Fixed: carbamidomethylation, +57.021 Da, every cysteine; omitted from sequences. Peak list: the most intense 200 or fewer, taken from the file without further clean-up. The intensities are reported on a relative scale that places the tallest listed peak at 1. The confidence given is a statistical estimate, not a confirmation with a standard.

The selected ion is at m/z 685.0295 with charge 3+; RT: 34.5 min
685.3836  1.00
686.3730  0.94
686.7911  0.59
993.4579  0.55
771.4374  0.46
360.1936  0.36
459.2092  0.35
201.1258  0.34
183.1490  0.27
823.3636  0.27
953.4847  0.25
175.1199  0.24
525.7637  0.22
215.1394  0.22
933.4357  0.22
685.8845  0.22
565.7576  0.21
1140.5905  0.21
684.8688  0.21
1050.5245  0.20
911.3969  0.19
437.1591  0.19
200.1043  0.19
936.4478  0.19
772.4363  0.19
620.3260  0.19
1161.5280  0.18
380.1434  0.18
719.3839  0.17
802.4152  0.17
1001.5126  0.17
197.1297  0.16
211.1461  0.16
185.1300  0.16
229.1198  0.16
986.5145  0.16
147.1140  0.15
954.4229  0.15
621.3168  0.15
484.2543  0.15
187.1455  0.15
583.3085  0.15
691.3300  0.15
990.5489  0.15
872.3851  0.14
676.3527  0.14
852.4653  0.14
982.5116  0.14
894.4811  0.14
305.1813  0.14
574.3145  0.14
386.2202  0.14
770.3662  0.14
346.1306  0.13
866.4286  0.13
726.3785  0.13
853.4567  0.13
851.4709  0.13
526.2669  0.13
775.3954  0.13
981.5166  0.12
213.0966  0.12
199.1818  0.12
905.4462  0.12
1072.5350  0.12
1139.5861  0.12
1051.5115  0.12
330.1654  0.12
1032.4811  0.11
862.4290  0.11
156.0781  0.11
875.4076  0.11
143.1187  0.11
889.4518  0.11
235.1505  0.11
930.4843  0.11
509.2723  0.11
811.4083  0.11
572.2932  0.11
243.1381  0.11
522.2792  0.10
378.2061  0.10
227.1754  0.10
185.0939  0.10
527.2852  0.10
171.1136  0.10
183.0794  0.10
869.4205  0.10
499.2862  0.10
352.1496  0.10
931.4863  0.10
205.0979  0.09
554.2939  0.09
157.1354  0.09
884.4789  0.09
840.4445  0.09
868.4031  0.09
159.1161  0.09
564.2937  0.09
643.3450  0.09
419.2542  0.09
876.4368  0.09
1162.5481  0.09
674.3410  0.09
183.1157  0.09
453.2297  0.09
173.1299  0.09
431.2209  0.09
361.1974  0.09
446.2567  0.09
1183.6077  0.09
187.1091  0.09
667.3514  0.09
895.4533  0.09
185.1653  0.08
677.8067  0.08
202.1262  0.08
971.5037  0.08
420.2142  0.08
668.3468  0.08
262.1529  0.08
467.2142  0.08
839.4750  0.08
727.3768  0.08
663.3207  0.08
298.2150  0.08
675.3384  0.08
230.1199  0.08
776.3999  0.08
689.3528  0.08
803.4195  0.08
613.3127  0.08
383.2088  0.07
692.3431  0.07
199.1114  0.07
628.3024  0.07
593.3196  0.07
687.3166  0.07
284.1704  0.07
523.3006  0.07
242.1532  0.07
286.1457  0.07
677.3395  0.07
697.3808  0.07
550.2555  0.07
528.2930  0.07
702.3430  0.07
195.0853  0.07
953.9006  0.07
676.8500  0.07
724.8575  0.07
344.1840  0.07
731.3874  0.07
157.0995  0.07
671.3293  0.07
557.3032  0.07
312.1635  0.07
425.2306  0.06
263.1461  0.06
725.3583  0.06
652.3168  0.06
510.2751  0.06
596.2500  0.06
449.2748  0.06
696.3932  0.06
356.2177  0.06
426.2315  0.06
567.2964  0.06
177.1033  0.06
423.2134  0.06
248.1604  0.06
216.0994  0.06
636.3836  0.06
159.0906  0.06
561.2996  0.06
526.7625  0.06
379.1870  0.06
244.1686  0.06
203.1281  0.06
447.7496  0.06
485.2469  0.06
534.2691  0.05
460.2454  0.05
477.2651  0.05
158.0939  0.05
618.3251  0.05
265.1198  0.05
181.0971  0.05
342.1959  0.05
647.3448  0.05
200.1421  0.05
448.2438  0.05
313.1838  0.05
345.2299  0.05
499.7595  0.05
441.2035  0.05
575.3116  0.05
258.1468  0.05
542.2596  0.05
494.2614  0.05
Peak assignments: y(7)^2+ = 360.1936, y(10)^2+ = 525.7637, b(2) = 215.1394, y(10) = 1050.5245, y(9)-NH3 = 936.4478, y(6) = 620.3260, y(7) = 719.3839, b(2)-H2O = 197.1297, y(10)-CH4SO = 986.5145, y(1) = 147.1140, a(2) = 187.1455, y(3) = 305.1813, b(5) = 574.3145, y(8) = 866.4286, y(10)^2+ isotope = 526.2669, b(3) = 378.2061, b(9)-H2O = 884.4789, y(4) = 420.2142, a(4) = 449.2748, y(2) = 248.1604, b(4) = 477.2651
Leading candidate: ITYVPITGGTPSM(ox)VTVDGTK [90%]
Elemental formula: C90H149N21O31S; Explained intensity: 13%; Cleavages seen: 12 of 19; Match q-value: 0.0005; From protein: Tenascin (TNC, P24821); Taxon: Homo sapiens

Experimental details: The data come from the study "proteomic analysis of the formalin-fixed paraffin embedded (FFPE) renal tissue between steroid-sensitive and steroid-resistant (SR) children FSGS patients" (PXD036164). This sample is of Homo sapiens origin. Conditions of this sample: material: kidney biopsy, formalin-fixed paraffin-embedded; clinical group: focal segmental glomerulosclerosis (children). Protease used: trypsin. Mass spectrometer: Q Exactive HF. Fragmentation method: HCD.